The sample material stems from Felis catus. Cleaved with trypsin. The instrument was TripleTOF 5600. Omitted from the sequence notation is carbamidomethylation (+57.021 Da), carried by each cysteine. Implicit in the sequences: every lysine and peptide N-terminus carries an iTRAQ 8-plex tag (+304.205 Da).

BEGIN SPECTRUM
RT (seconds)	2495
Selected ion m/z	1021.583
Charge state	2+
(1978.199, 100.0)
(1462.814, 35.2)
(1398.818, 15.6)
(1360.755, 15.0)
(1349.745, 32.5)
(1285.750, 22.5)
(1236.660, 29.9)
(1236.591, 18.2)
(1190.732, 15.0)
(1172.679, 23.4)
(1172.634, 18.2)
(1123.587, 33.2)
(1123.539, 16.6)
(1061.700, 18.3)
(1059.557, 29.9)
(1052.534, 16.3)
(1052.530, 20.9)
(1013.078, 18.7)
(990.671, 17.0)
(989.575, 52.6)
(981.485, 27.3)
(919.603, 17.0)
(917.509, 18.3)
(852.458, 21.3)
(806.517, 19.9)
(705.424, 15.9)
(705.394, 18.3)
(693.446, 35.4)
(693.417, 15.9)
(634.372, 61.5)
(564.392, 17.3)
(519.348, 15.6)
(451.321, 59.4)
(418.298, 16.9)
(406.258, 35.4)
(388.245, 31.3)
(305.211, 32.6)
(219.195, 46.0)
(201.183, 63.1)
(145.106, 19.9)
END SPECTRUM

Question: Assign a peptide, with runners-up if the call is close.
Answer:
  TLDAM(+15.99)EAALLLEK: near certain

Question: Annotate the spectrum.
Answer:
mz,ion
451.321,y1 +K
693.446,y3 +LE
806.517,y4 +L
919.603,y5 +L
1061.700,y7 +AA
1190.732,y8 +E
406.258,b1 +T
519.348,b2 +L
634.372,b3 +D
705.394,b4 +A
852.458,b5 +M(+15.99)
981.485,b6 +E
1052.530,b7 +A
1123.539,b8 +A
1236.660,b9 +L
1349.745,b10 +L
1462.814,b11 +L
1059.557,b8-CH4SO
1398.818,b11-CH4SO
1013.078,precursor-NH3++
305.211,cleaved tag